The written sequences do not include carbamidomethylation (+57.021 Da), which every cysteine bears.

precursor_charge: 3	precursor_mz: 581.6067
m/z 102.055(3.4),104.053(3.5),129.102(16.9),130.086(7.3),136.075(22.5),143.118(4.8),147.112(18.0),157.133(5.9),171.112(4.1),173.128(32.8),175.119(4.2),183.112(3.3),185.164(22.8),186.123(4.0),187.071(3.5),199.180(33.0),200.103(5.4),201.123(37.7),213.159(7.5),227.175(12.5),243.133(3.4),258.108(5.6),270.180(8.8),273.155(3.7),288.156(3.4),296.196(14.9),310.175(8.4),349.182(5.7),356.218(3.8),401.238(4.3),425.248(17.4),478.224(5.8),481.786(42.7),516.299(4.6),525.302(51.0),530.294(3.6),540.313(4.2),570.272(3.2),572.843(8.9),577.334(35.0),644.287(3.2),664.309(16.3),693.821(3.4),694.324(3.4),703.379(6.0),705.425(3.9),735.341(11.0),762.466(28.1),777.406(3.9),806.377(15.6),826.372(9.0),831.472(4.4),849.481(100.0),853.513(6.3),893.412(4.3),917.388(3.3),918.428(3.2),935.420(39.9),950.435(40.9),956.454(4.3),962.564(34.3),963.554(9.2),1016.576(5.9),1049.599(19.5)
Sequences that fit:
1. ADAVVAEMGSLEGSNHR (prob. 90%)
Chemical formula: C70H115N23O27S
Intensity explained: 5%
Bonds covered: 7 of 16
Observed mass: 1741.798 Da
Order not fixed by the main ion series: A1-D2, A6-M8, G9-E12, G13-H16
Peak labels: y1 (175.12) | y5 (570.27) | y9 (956.45) | y12 2+ (644.29) | y13 2+ (693.82) | b2 (187.07) | b3 (258.11) | b9-H2O (826.37) | imm. E (102.06) | imm. M (104.05) | y13 2+ iso1 (694.32)
Looks chimeric with: VIGMGGALDSSR [z=2] - b2 (213.16) | b3 (270.18) | y3 (349.18) | y9 (893.41) | y10 (950.44)

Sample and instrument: Digested with trypsin. Instrument: Orbitrap Exploris 480, HCD.